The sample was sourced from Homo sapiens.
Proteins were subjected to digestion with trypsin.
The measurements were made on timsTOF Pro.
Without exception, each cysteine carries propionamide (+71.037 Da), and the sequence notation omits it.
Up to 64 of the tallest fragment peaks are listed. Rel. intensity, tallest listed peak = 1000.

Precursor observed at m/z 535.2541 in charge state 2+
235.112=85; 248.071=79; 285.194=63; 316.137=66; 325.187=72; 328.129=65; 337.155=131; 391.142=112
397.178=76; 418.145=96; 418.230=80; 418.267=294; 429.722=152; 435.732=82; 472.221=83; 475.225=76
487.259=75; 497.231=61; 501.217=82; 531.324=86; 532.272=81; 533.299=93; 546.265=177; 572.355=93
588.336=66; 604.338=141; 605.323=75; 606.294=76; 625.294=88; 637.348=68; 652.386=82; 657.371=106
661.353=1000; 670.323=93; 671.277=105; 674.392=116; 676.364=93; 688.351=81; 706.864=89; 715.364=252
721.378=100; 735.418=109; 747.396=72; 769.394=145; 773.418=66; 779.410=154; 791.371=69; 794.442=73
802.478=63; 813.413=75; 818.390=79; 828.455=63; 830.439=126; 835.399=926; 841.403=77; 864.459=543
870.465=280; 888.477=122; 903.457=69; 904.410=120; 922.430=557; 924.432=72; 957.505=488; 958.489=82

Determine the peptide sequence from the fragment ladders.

The precursor has m/z 535.2541 and charge 2+, which gives a neutral mass of 1068.494 Da.

y ladder as read from the C-terminus, with water plus a proton (19.018) as the base:
y? 418.267: +399.249 = an open gap
y? 533.299: +115.032 = D
y? 604.338: +71.039 = A
y? 661.353: +57.015 = G
y? 835.399: +174.046 = C(+71.04)
y? 922.430: +87.031 = S
Remaining mass between the last y ion and MH+: 147.07 = F

So far the sequence reads FSCGAD<gap 399.249>, with masses in place of the unread parts.

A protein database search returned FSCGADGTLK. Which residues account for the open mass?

GTLK accounts for the 399.249 gap (calc. 399.248).
Total: 1068.491 Da calculated, 1068.494 Da from the precursor.

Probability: 99%
Fragment assignments: y4 (418.267) | y5 (533.299) | y6 (604.338) | y7 (661.353) | y8 (835.399) | y9 (922.430) | b2 (235.112) | y9-H2O (904.410) | b3-H2O (391.142)